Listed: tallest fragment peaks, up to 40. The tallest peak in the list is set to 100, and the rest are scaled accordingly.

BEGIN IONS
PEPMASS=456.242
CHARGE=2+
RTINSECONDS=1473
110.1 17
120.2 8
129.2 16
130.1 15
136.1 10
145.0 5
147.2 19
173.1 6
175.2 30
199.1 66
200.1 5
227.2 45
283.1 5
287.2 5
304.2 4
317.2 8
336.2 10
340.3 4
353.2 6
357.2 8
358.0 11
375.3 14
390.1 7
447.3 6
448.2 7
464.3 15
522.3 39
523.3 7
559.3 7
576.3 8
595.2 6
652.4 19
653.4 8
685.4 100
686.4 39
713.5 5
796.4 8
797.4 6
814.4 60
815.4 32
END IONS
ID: [Formyl]-GLHQMGIK
Confidence: 0.75
Alternative assignments: none
Annotation: 110.1 imm(H) | 129.2 y1-H2O | 147.2 y1 | 199.1 b2 | 317.2 y3 | 336.2 b3 | 357.2 y6++ | 464.3 b4 | 559.3 y5-NH3 | 576.3 y5 | 595.2 b5 | 652.4 b6 | 653.4 b6 M+1 | 713.5 y6

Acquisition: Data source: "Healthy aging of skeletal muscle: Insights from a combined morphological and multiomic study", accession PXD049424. Organism of origin: Homo sapiens. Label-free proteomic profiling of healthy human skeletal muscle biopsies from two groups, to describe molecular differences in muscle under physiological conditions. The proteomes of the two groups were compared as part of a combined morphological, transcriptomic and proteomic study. Sample details: material: skeletal muscle biopsy; clinical group: healthy (no neuromuscular disorder); extract: whole tissue protein lysate, tryptic digest. The digest was prepared with trypsin. Spectra were recorded on Orbitrap Fusion Lumos using HCD fragmentation. Low-resolution MS/MS; allow 0.5 m/z on fragment masses.